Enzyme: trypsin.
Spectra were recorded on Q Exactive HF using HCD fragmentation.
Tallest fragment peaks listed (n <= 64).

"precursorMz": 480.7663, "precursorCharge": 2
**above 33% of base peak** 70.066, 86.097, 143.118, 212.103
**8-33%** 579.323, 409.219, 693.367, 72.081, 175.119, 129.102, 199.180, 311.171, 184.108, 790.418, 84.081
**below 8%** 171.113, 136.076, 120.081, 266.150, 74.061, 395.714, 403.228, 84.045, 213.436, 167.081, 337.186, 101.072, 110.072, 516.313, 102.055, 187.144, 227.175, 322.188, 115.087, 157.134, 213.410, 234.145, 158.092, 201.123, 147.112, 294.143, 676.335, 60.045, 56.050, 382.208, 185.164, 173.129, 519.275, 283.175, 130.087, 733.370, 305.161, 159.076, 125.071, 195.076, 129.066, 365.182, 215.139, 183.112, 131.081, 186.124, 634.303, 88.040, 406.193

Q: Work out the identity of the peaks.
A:
immonium S	60.045
immonium P	70.066
immonium V	72.081
immonium L/I	86.097
immonium F	120.081
internal AS-28	131.081
a2	143.118
y1-17	158.092
internal AS	159.076
b2	171.113
y1	175.119
internal PN-28	184.108
internal PN	212.103
y2-17	305.161
internal PNV	311.171
y2	322.188
b4-17	365.182
b4	382.208
y7(2+)	395.714
y3	409.219
y5	579.323
y6-17	676.335
y6	693.367
y7	790.418

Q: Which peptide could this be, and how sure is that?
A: GLPNVASFR, probability 99%

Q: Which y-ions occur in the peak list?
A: y1, y2, y3, y5, y6 and y7.

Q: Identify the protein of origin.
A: [Citrate [pro-3S]-lyase] ligase (FTRO_0012070, A0A3F3H0R2), residues 129 to 137.